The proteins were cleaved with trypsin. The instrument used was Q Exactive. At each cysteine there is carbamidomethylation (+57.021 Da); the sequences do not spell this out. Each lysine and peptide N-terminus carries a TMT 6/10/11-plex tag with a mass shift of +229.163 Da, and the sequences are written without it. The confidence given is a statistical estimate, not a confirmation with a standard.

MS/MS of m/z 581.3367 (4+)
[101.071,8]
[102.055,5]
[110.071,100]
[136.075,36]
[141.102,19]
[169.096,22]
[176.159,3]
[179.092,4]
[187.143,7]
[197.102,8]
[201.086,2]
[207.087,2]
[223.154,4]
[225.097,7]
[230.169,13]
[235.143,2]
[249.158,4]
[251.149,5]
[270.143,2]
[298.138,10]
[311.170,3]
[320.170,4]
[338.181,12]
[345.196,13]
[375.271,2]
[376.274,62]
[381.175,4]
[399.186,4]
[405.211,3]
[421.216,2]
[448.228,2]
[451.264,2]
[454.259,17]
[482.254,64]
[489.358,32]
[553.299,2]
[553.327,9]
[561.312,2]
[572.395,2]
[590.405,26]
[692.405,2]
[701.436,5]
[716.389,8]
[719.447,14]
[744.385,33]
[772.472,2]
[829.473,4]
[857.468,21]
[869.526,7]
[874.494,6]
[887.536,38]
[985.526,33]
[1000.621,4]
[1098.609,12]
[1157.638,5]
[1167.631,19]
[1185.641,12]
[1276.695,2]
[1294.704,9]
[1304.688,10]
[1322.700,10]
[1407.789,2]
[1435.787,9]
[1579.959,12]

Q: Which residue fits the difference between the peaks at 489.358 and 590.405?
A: That is a gap of 101.047, so it matches threonine (T) (residue mass 101.048).

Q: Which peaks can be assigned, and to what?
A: {"110.071": "imm(H)", "482.254": "b2+", "376.274": "y1+", "887.536": "y6+", "136.075": "imm(Y)", "985.526": "b6+", "744.385": "b4+", "489.358": "y2+", "590.405": "y3+", "169.096": "internal PA", "857.468": "b5+", "141.102": "internal PA-CO", "1167.631": "b8-H2O+", "454.259": "a2+", "719.447": "y4+", "230.169": "cleaved tag", "345.196": "b1+", "338.181": "internal LSH", "1098.609": "b7+", "1185.641": "b8+", "1304.688": "b9-H2O+", "298.138": "internal PAE", "1322.700": "b9+", "1435.787": "b10+", "553.327": "a3+", "1294.704": "a9+", "197.102": "internal SH-CO", "101.071": "imm(Q)", "716.389": "a4+", "225.097": "internal SH", "869.526": "y6-H2O+", "251.149": "internal HL", "701.436": "y4-H2O+", "102.055": "imm(E)", "223.154": "internal HL-CO", "829.473": "a5+", "399.186": "internal PAET", "1000.621": "y7+", "320.170": "internal LSH-H2O", "405.211": "internal YLQ", "207.087": "internal SH-H2O", "451.264": "internal LSHL", "1407.789": "a10+", "572.395": "y3-H2O+", "772.472": "y5-H2O+", "201.086": "internal AE"}

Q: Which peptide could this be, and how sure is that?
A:
* DHVYLQLSHLPAETLK (99%)

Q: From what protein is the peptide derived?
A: succinate dehydrogenase (NEMVEDRAFT_v1g113343, A7SCJ3), residues 336 to 351.

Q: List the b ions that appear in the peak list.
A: b1, b2, b4, b5, b6, b7, b8, b9 and b10.